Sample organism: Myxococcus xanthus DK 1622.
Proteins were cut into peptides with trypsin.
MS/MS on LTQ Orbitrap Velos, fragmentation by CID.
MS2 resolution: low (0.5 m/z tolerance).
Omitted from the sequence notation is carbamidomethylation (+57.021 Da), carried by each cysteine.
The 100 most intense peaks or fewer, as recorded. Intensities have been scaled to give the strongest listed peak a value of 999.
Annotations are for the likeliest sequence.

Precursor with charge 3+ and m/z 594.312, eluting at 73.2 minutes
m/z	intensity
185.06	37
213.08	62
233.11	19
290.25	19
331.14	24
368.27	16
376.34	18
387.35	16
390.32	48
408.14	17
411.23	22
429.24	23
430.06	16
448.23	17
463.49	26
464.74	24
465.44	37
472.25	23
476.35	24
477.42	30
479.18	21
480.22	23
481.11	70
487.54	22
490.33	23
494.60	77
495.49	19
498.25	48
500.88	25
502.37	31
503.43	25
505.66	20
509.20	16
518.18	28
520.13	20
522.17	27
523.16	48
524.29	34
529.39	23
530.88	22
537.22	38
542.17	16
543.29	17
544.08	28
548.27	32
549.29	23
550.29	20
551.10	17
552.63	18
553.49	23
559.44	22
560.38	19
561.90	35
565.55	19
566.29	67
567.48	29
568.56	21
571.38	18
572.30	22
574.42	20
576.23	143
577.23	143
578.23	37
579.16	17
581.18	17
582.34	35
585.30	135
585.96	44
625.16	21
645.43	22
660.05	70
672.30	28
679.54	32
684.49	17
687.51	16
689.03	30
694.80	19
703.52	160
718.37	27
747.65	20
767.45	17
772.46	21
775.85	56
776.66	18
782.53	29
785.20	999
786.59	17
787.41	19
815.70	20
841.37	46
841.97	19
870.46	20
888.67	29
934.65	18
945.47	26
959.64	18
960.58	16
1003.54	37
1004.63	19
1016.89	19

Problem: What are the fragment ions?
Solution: 566.29 y5, 703.52 y13 2+, 785.20 y14 2+ +Y, 213.08 b2 +VL, 548.27 y5-H2O, 567.48 y5 isotope

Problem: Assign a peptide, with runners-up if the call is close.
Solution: VLYSDVNPLTITTAHH
Match confidence: 99%

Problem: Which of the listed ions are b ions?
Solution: b2.

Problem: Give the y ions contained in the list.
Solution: y5, y13 and y14.